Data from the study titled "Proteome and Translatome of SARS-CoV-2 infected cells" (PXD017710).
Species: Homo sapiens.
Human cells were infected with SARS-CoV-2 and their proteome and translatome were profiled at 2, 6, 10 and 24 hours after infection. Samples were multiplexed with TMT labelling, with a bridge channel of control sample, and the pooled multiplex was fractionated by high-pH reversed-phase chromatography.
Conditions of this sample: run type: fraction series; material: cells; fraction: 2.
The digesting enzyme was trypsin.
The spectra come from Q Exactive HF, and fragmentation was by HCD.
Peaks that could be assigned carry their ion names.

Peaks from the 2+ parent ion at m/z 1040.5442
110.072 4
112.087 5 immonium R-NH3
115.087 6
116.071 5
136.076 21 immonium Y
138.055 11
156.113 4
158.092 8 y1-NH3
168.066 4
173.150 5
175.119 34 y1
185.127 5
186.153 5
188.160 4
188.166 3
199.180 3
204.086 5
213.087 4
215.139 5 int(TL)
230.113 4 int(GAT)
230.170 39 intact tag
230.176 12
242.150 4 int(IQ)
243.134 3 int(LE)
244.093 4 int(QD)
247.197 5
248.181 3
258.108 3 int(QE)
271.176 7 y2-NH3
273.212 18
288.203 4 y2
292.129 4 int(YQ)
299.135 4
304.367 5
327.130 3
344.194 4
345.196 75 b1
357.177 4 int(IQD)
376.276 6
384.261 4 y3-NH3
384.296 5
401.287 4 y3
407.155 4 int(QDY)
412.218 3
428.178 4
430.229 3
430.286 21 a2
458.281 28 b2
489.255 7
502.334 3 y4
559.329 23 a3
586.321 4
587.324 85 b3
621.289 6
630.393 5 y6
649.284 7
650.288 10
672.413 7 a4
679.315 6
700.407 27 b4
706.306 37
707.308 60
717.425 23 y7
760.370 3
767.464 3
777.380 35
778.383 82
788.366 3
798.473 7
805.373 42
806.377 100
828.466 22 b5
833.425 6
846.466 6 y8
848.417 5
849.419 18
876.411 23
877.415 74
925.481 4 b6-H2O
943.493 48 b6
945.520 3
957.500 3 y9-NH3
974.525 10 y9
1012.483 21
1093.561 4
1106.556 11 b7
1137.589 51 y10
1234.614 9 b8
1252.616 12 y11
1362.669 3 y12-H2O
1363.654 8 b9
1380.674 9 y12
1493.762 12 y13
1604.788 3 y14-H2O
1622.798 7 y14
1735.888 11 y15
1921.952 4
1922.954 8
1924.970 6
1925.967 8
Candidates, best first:
- [+229.1629]-DLEIQDYQESGATLIR (confidence 99%)
Formula: C87[13C]4H147N22[15N]O32; Intensity explained: 48%; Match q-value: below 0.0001; Protein: Non-homologous end-joining factor 1 (NHEJ1, Q9H9Q4); Order not fixed by the main ion series: G11-A12